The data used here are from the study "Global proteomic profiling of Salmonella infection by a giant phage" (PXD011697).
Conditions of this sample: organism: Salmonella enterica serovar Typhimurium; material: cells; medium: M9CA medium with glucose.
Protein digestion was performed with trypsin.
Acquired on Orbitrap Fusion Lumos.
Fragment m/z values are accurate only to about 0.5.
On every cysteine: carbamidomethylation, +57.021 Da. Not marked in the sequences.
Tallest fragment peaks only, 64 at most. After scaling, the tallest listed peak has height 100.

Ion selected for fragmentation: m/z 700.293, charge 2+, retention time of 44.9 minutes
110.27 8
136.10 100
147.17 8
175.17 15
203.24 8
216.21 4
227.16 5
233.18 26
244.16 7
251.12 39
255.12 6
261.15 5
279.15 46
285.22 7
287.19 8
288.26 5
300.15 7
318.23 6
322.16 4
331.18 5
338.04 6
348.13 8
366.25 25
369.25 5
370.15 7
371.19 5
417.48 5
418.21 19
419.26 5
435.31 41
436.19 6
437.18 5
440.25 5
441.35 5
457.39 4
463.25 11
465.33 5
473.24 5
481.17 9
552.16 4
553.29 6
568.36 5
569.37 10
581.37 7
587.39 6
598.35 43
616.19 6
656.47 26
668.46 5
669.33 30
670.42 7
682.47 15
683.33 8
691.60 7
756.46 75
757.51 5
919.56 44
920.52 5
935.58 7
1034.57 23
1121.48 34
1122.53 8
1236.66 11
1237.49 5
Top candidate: YDSDYSAYPYR
How sure: confident
Modified residues: none
Chemical formula: C64H82N14O22
Matched intensity: 58%
Bonds covered: 9 of 10
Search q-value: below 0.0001
Measured neutral mass: 1398.571 Da
Labelled peaks: 175.17 y1 | 435.31 y3 | 598.35 y4 | 669.33 y5 | 756.46 y6 | 919.56 y7 | 1034.57 y8 | 1121.48 y9 | 1236.66 y10 | 279.15 b2 | 366.25 b3 | 481.17 b4 | 418.21 y3-17 | 581.37 y4-17 | 261.15 b2-18 | 348.13 b3-18 | 463.25 b4-18 | 251.12 a2 | 419.26 y3-17 iso1 | 436.19 y3 iso1 | 670.42 y5 iso1 | 757.51 y6 iso1 | 920.52 y7 iso1 | 1122.53 y9 iso1 | 1237.49 y10 iso1